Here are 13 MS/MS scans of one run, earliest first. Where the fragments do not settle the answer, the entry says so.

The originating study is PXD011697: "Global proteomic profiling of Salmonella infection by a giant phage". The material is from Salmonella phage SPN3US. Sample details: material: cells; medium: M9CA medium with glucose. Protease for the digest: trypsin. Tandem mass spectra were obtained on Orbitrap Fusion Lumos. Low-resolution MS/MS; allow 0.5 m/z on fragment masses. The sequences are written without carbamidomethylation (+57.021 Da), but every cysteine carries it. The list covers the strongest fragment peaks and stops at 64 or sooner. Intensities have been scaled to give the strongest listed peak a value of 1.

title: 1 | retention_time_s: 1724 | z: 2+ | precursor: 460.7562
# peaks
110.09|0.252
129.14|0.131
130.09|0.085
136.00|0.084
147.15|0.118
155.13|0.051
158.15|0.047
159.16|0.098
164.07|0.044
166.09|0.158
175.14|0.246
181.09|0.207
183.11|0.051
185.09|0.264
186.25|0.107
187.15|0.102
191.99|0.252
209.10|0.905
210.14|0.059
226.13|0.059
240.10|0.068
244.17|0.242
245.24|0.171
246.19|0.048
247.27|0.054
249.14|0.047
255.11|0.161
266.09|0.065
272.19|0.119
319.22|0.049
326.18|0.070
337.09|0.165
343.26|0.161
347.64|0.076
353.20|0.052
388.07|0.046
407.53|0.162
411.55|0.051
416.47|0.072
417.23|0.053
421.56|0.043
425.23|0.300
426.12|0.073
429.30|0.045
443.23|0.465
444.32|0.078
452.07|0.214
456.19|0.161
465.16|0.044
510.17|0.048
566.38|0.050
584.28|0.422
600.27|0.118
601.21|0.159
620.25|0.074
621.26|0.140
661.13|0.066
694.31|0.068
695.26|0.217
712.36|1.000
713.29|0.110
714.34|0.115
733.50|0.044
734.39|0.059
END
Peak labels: y1 at 175.14, y2 at 272.19, y3 at 343.26, y4 at 456.19, y5 at 584.28, y6 at 712.36, y7 2+ at 425.23, b2 at 209.10, b3 at 337.09, b4 at 465.16, y1-NH3 at 158.15, y2-NH3 at 255.11, y3-NH3 at 326.18, b3-H2O at 319.22, a2 at 181.09, immonium H at 110.09, y6 isotope at 713.29
Top candidate: AHQQIAPR
Estimated probability: 99%
Elemental formula: C39H65N15O11
Mass error: -1.0 ppm
Explained intensity: 47%
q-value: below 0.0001

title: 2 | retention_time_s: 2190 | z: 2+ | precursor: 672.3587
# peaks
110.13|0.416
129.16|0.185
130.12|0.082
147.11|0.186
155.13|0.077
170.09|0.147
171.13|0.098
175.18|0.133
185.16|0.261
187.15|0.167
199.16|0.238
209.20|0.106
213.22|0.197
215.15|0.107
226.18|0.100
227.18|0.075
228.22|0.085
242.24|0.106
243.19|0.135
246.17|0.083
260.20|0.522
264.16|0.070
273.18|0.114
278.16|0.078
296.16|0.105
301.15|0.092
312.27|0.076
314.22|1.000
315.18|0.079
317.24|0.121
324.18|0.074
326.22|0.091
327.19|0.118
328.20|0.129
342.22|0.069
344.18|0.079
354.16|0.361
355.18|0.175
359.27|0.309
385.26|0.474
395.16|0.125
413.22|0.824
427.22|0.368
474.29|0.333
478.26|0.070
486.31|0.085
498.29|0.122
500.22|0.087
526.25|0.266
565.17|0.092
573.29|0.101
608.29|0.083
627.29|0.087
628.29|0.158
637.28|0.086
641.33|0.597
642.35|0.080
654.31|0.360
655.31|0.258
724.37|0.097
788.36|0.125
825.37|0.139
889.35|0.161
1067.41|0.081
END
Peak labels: y1 at 175.18, y2 at 246.17, y3 at 317.24, y6 at 641.33, y7 at 788.36, y8 at 889.35, b2 at 213.22, b3 at 327.19, y5-H2O at 526.25, a2 at 185.16, a4 at 427.22, y6 isotope at 642.35
Top candidate: VLNQTM(ox)PQVAAR
Estimated probability: 90%
Elemental formula: C56H98N18O18S
Mass error: +0.1 ppm
Explained intensity: 21%
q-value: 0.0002

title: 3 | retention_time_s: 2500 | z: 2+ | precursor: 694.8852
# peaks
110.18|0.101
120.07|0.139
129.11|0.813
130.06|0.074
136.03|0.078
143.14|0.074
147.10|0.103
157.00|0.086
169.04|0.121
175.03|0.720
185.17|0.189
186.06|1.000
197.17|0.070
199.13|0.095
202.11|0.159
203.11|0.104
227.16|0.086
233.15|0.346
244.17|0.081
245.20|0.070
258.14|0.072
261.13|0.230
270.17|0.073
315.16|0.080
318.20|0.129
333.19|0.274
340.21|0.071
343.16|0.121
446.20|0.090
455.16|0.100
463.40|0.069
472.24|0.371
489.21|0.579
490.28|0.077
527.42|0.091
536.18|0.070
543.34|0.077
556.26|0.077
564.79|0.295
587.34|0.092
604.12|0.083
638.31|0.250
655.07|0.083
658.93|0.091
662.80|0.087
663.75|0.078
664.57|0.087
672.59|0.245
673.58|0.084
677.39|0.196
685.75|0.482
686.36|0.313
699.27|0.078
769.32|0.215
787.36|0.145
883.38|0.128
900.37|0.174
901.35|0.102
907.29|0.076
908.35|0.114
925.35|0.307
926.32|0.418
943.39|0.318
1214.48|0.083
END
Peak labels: y1 at 175.03, y4 at 489.21, y5 at 604.12, y8 at 943.39, y9 2+ at 536.18, y10 2+ at 564.79, y11 2+ at 638.31, b2 at 261.13, b3 at 318.20, b4 at 446.20, b5 at 543.34, b8 at 900.37, b11 at 1214.48, y1-H2O at 157.00, y6-H2O at 699.27, y8-H2O 2+ at 463.40, y9-H2O 2+ at 527.42, b8-NH3 at 883.38, a2 at 233.15, y8 2+ or y4-NH3 at 472.24, precursor-H2O 2+ at 685.75, immonium F at 120.07, y4 isotope at 490.28, b8 isotope at 901.35
Top candidate: LFGKPEIDGTRR
Estimated probability: 99%
Elemental formula: C61H101N19O18
Mass error: -1.0 ppm
Explained intensity: 43%
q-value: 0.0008

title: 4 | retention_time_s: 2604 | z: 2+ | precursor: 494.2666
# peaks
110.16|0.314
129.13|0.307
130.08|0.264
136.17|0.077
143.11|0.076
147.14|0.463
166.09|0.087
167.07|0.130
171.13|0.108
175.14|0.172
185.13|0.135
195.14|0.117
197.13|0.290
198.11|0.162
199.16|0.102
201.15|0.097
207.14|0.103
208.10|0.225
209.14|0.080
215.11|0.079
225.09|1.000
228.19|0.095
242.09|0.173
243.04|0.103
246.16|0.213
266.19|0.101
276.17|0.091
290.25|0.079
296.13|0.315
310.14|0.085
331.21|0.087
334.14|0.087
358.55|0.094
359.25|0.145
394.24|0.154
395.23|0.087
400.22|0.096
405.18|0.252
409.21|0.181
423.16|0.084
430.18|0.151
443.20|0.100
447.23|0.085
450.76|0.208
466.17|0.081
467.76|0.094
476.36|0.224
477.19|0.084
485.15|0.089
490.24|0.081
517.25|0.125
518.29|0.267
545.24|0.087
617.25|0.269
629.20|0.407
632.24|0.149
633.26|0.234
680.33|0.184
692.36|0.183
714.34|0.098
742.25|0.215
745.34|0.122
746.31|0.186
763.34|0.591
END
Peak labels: y1 at 147.14, y2 at 246.16, y3 at 359.25, y5 at 545.24, y6 at 692.36, y7 at 763.34, y8 2+ at 450.76, b2 at 225.09, b3 at 296.13, b4 at 443.20, b6 at 629.20, b7 at 742.25, y1-H2O at 129.13, y2-H2O at 228.19, b2-H2O at 207.14, a2 at 197.13, precursor-H2O 2+ at 485.15, immonium H at 110.16
Top candidate: SHAFADIVK
Estimated probability: 99%
Elemental formula: C45H70N12O13
Mass error: +0.1 ppm
Explained intensity: 46%
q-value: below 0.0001

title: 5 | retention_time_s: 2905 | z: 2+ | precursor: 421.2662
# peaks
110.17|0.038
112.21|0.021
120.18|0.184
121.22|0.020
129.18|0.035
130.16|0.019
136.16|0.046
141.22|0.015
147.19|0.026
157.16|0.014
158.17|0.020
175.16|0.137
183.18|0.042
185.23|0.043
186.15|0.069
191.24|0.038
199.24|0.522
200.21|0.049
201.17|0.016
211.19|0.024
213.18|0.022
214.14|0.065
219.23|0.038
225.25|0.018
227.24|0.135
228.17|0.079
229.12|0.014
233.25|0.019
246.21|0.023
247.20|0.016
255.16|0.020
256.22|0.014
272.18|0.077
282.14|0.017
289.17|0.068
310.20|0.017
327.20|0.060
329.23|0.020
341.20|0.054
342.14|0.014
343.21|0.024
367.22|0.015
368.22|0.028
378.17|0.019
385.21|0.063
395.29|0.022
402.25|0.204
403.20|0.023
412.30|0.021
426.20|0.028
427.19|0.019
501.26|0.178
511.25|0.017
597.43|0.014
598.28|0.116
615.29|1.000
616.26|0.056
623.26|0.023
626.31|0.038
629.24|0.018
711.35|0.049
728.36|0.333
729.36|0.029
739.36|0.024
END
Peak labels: y1 at 175.16, y2 at 289.17, y3 at 402.25, y4 at 501.26, y5 at 615.29, y6 at 728.36, b2 at 227.24, b3 at 341.20, y1-NH3 at 158.17, y2-NH3 at 272.18, y3-NH3 at 385.21, y5-NH3 at 598.28, a2 at 199.24, y3 isotope at 403.20, y5 isotope at 616.26, y6 isotope at 729.36
Top candidate: ILNVLNR
Estimated probability: 99%
Elemental formula: C37H68N12O10
Mass error: -0.3 ppm
Explained intensity: 67%
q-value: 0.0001
From protein: Uncharacterized protein (SPN3US_0156, G5DEP9)
Location: 114-120

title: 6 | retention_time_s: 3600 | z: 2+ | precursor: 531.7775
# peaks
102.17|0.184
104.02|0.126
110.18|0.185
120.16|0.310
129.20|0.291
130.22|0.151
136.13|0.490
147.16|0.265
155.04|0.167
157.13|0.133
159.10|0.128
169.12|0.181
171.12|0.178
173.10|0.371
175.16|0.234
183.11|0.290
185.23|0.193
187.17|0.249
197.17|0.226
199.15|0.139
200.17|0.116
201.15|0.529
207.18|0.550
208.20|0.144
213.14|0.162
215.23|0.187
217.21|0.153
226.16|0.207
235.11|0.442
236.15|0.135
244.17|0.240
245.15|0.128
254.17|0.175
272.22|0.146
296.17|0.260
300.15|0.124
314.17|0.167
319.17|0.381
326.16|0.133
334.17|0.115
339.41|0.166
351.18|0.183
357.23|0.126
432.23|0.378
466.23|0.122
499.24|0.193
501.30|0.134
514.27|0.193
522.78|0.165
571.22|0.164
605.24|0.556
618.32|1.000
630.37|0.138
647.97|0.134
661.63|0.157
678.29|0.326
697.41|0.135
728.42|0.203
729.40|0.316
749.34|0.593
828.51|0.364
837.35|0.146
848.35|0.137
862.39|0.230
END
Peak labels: y1 at 147.16, y3 at 319.17, y4 at 432.23, y6 at 618.32, y7 at 749.34, y8 at 862.39, b2 at 201.15, b3 at 314.17, b2-H2O at 183.11, b3-H2O at 296.17, a2 at 173.10, y5-NH3 or b5-H2O at 514.27, precursor-H2O 2+ at 522.78, immonium M at 104.02
Top candidate: EALMSVLGDK
Estimated probability: 99%
Elemental formula: C45H79N11O16S
Mass error: -2.1 ppm
Explained intensity: 32%
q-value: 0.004

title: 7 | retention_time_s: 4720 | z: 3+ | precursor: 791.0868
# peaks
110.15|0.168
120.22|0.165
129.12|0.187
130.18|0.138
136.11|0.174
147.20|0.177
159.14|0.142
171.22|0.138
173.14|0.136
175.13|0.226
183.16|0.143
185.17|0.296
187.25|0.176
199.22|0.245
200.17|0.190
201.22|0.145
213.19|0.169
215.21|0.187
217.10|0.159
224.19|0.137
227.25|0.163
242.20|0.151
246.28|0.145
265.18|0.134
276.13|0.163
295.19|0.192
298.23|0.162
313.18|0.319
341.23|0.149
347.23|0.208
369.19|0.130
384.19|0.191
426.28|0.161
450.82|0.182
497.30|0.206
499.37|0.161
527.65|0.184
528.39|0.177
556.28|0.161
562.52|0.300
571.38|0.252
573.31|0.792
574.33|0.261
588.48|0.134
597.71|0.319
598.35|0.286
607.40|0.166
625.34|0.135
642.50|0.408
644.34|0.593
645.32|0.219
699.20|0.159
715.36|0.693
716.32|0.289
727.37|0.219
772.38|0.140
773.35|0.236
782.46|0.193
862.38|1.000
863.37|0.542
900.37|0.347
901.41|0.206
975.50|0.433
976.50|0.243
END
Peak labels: y1 at 175.13, y2 at 276.13, y3 at 347.23, y5 at 573.31, y6 at 644.34, y7 at 715.36, y8 at 862.38, y9 at 975.50, b3 at 313.18, b4 at 426.28, b5 at 497.30, b6 at 625.34, b7 at 772.38, b13 2+ at 642.50, y5-NH3 at 556.28, b3-H2O at 295.19, b11-H2O 2+ at 562.52, b12-H2O 2+ at 597.71, b11 2+ or y11-H2O 2+ at 571.38, b8 or b18 2+ at 900.37, immonium F at 120.22, y5 isotope at 574.33, y6 isotope at 645.32, y7 isotope at 716.32, y8 isotope at 863.37, y9 isotope at 976.50
Top candidate: QALLAQM(ox)QPGSAALIFAAPEATR
Estimated probability: 99%
Elemental formula: C104H171N29O32S
Mass error: +0.8 ppm
Explained intensity: 57%
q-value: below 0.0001

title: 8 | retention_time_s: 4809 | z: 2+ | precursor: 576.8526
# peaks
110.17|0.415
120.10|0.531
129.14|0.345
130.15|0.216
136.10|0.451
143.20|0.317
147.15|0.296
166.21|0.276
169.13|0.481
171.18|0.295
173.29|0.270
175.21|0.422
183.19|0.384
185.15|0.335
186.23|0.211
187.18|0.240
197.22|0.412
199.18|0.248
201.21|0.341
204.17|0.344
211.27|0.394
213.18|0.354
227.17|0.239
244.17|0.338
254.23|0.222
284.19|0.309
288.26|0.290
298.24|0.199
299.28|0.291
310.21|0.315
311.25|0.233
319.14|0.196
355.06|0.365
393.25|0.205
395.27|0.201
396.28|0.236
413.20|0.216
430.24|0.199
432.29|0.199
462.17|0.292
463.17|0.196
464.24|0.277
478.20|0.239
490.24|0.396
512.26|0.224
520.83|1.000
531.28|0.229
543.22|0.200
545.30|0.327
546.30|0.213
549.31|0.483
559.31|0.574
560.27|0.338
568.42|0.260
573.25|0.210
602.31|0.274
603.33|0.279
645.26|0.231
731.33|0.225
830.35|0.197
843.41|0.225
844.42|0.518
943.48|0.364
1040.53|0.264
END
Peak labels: y1 at 147.15, y2 at 204.17, y3 at 319.14, y4 at 432.29, y5 at 545.30, y6 at 602.31, y8 at 843.41, b2 at 211.27, b3 at 310.21, y1-H2O at 129.14, y2-NH3 at 187.18, a2 at 183.19, a4 at 395.27
Top candidate: LPVLQGLLDGK
Estimated probability: 65%
Could also be: LPVLQGLIDGK, probability 35%
Mass alone cannot separate the I and L versions.

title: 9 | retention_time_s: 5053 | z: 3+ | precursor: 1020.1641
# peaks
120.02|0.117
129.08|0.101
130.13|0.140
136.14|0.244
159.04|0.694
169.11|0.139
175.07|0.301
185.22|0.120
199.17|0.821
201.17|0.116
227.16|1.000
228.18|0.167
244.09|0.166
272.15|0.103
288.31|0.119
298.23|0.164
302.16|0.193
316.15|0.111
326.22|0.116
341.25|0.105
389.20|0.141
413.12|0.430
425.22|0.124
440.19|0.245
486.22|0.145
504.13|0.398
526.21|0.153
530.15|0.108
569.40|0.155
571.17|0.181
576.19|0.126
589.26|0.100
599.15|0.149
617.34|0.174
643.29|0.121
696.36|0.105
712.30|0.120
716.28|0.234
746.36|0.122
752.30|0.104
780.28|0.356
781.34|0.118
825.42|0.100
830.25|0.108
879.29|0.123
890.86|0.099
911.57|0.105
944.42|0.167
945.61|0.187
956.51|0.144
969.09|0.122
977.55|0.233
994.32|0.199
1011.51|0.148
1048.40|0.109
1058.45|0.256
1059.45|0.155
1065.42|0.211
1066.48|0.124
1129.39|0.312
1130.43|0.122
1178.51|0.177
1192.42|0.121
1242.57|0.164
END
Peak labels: y1 at 175.07, y2 at 288.31, y3 at 425.22, y5 at 569.40, y6 at 716.28, y7 at 830.25, y8 at 944.42, y9 at 1058.45, y10 at 1129.39, y11 at 1242.57, y17 2+ at 977.55, b2 at 227.16, b3 at 326.22, b7-H2O at 696.36, b17-H2O 2+ at 956.51, a2 at 199.17, a3 at 298.23, immonium Y at 136.14, immonium W at 159.04, y9 isotope at 1059.45, y10 isotope at 1130.43
Top candidate: IIVPGM(ox)SDIYPAEDLWLANNNM(ox)GSHLR
Estimated probability: 99%
Elemental formula: C134H208N36O42S2
Mass error: +0.5 ppm
Explained intensity: 46%
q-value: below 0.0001

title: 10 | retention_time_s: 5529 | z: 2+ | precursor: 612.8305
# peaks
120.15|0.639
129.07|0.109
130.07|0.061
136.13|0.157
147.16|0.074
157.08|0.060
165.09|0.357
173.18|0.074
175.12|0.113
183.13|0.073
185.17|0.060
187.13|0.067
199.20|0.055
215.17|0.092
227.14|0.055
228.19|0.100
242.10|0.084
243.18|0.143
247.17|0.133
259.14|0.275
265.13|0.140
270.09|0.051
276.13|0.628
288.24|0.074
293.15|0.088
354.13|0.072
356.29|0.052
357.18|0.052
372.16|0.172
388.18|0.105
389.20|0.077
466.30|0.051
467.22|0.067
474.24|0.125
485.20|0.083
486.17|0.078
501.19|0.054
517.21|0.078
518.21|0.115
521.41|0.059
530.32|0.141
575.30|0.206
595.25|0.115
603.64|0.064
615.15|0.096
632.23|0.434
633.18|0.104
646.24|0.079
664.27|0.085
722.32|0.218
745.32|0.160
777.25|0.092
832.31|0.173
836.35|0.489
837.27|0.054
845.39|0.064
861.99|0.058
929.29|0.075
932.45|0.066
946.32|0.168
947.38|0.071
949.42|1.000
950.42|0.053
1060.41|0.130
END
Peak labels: y1 at 175.12, y3 at 474.24, y4 at 575.30, y5 at 722.32, y6 at 836.35, y7 at 949.42, b2 at 276.13, b3 at 389.20, y1-H2O at 157.08, y2-H2O at 270.09, y7-NH3 at 932.45, y8-H2O 2+ at 530.32, b2-NH3 at 259.14, b3-NH3 at 372.16, b4-H2O at 485.20, b5-H2O at 632.23, b5-H2O isotope at 633.18, y6 isotope at 837.27, y7 isotope at 950.42
Top candidate: FQLNFTWLR
Estimated probability: 99%
Elemental formula: C60H85N15O13
Mass error: +1.1 ppm
Explained intensity: 47%
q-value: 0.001
From protein: Uncharacterized protein (SPN3US_0113, G5DEK6)
Location: 99-107

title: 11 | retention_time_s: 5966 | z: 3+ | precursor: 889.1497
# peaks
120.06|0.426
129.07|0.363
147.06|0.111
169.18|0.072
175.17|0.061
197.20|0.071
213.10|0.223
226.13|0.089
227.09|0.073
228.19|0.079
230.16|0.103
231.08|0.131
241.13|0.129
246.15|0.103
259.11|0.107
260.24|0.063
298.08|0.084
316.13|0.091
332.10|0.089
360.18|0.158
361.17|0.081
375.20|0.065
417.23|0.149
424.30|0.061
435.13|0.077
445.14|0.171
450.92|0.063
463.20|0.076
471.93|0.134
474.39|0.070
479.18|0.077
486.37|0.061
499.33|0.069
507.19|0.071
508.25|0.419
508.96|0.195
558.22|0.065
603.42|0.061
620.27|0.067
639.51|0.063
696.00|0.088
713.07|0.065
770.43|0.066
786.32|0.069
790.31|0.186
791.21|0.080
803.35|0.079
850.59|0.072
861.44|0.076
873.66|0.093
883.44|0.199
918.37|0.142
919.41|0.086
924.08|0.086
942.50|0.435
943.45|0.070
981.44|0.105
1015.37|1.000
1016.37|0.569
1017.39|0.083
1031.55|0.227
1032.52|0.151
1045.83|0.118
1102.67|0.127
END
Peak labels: y1 at 175.17, y2 at 246.15, y3 at 375.20, y7 at 790.31, y8 at 918.37, y9 at 1015.37, y9 2+ at 508.25, b2 at 226.13, b8 at 861.44, b10 at 1031.55, b13 2+ at 696.00, precursor-H2O 3+ at 883.44, immonium F at 120.06, y7 isotope at 791.21, y8 isotope at 919.41, b10 isotope at 1032.52
Top candidate: KPVPVLNIGLPDFFIPQGTQEEAR
Estimated probability: 99%
Elemental formula: C123H193N31O35
Mass error: -0.1 ppm
Explained intensity: 38%
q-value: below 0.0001

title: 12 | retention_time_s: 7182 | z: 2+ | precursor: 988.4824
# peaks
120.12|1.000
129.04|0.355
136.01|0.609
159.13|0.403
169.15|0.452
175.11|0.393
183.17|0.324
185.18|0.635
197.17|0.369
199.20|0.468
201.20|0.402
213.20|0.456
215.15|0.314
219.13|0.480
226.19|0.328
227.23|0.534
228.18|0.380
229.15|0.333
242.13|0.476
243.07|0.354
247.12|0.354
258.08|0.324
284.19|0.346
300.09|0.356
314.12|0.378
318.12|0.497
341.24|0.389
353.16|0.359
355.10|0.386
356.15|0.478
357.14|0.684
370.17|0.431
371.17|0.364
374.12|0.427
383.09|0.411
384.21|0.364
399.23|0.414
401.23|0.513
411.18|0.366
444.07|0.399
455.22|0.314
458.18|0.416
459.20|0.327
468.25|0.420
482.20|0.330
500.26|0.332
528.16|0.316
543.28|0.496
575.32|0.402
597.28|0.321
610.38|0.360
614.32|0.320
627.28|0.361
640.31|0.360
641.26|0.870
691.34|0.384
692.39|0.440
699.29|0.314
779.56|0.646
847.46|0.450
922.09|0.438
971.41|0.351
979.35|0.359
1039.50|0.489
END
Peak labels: y1 at 175.11, y6 at 847.46, b2 at 183.17, b4 at 444.07, b5 at 543.28, b6 at 614.32, precursor-H2O 2+ at 979.35, immonium F at 120.12, immonium W at 159.13
Top candidate: (pyro)-QAFNVAIDATDPELFWR
Estimated probability: 90%
Elemental formula: C92H130N22O27
Mass error: +1.4 ppm
Explained intensity: 15%
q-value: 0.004
From protein: Uncharacterized protein (SPN3US_0243, G5DEY6)
Location: 381-397

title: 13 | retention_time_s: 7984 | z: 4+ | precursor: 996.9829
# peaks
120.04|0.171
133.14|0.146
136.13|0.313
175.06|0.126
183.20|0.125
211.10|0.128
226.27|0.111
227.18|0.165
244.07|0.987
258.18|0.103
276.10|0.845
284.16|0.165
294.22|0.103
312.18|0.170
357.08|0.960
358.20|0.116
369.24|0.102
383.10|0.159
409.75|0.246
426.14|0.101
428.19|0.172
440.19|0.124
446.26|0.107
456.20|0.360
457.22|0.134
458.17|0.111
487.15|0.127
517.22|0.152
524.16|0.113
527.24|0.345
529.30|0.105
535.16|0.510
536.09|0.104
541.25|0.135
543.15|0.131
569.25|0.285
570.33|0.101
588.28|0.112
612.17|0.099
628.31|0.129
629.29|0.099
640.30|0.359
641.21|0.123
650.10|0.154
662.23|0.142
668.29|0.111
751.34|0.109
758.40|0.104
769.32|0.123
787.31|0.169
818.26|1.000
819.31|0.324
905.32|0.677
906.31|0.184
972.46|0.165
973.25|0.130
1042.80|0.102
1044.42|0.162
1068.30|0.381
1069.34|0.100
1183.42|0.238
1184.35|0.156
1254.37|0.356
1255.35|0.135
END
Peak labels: y1 at 175.06, y2 at 276.10, y5 at 535.16, y6 at 650.10, y8 at 818.26, y8 2+ at 409.75, y9 at 905.32, y10 at 1068.30, y11 at 1183.42, y12 at 1254.37, b2 at 244.07, b3 at 357.08, b4 at 456.20, b5 at 527.24, b6 at 640.30, b7 at 787.31, b9 at 972.46, y5-H2O at 517.22, b7-H2O at 769.32, a4 at 428.19, immonium F at 120.04, immonium Y at 136.13, b3 isotope at 358.20, b4 isotope at 457.22, y5 isotope at 536.09, b6 isotope at 641.21, y8 isotope at 819.31, y9 isotope at 906.31, y10 isotope at 1069.34, y11 isotope at 1184.35, y12 isotope at 1255.35
Top candidate: DQLVALFNAANSGLSSPLTAADVTFGAVADYSPADSGDTR
Estimated probability: 90%
Elemental formula: C172H266N46O63
Mass error: +0.0 ppm
Explained intensity: 71%
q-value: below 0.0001
From protein: Uncharacterized protein (SPN3US_0160, G5DEQ3)
Location: 8-47